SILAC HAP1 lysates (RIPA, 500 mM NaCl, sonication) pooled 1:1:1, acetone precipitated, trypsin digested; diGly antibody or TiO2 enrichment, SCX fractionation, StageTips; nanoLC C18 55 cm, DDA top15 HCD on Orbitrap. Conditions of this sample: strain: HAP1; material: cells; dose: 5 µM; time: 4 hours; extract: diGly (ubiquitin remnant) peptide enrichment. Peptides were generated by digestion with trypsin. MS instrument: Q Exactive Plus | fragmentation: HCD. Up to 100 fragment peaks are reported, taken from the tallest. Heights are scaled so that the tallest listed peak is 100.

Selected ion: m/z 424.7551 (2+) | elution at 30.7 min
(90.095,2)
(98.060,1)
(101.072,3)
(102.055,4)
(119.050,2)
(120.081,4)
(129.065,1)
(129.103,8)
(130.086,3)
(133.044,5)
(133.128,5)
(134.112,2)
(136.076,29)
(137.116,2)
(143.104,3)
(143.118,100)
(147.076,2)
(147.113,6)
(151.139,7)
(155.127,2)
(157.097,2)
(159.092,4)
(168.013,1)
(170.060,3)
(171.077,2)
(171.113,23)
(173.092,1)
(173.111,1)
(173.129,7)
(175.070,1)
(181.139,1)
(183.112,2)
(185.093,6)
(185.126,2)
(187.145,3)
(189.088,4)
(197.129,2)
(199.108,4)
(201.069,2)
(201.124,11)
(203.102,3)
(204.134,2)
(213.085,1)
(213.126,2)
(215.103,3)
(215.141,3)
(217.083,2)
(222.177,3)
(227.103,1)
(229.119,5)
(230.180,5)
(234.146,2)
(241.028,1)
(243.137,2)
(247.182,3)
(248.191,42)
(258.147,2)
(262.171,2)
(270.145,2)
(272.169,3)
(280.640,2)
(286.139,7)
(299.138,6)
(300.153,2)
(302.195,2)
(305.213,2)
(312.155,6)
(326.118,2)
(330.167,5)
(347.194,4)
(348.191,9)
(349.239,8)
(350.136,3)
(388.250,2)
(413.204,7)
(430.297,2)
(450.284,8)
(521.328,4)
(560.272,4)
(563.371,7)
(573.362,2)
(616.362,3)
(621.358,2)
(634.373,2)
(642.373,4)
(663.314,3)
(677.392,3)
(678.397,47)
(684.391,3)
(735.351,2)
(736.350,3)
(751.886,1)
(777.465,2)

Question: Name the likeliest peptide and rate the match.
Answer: AVDITTPK[+4.0251] (99%)

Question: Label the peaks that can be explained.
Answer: y1-H2O (133.128), y1-NH3 (134.112), a2 (143.118), y1 (151.139), b2 (171.113), internal TT-H2O (185.093), internal IT-CO (187.145), internal IT-H2O (197.129), internal TP (199.108), internal DI-CO (201.124), internal TT (203.102), internal VD (215.103), internal IT (215.141), internal DI (229.119), y2-H2O (230.180), y2 (248.191), a3 (258.147), b3 (286.139), internal TTP (300.153), internal DIT-H2O (312.155), internal DIT (330.167), y3 (349.239), y4 (450.284), y5 (563.371), y6 (678.397), y7 (777.465)